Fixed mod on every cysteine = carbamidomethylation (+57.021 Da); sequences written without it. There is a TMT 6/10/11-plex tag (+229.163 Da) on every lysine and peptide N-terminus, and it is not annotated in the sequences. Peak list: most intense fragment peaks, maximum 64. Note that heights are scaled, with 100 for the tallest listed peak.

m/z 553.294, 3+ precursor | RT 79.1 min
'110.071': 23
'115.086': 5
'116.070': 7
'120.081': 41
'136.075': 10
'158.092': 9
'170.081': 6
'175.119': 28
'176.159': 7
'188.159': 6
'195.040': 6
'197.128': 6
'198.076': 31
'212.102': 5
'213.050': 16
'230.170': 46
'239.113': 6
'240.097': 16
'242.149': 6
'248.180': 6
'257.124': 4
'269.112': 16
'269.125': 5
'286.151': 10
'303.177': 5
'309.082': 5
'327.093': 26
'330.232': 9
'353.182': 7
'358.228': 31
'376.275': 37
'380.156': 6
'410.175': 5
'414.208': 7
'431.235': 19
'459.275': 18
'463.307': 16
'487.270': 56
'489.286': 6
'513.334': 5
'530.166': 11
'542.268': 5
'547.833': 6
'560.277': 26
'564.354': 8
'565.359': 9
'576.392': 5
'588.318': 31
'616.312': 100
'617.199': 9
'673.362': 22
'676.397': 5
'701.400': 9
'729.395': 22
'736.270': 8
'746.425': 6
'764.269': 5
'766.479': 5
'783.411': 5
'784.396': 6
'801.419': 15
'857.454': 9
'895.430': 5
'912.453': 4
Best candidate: QEELQQLEQQR
Posterior probability: 0.99
Elemental formula: C66[13C]4H117N20[15N]O25 | Monoisotopic mass: 1656.8634 Da | Share of listed intensity explained: 55% | Protein: Plectin (PLEC, Q15149) | Location: 2707-2717 | Neutral mass: 1656.860 Da | Order taken from the database: none
Peak annotations: y1-NH3 = 158.092, y1 = 175.119, intact tag = 230.170, internal LQ = 242.149, internal QQ = 257.124, y2-NH3 = 286.151, y2 = 303.177, a1 = 330.232, b1 = 358.228, y3-NH3 = 414.208, y3 = 431.235, a2 = 459.275, b2 = 487.270, y4-H2O = 542.268, y4 = 560.277, a3 = 588.318, b3 = 616.312, y5 = 673.362, a4 = 701.400, b4 = 729.395, y6-H2O = 783.411, y6-NH3 = 784.396, y6 = 801.419, b5 = 857.454, y7-NH3 = 912.453

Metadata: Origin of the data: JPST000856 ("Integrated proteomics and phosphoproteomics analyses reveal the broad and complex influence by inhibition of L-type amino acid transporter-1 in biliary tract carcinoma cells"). Material from Homo sapiens was analysed. Conditions of this sample: strain: KKU-100; material: biliary tract cancer cells; extract: whole proteome. Enzymatic digestion was performed using trypsin. The peptides were measured on Q Exactive.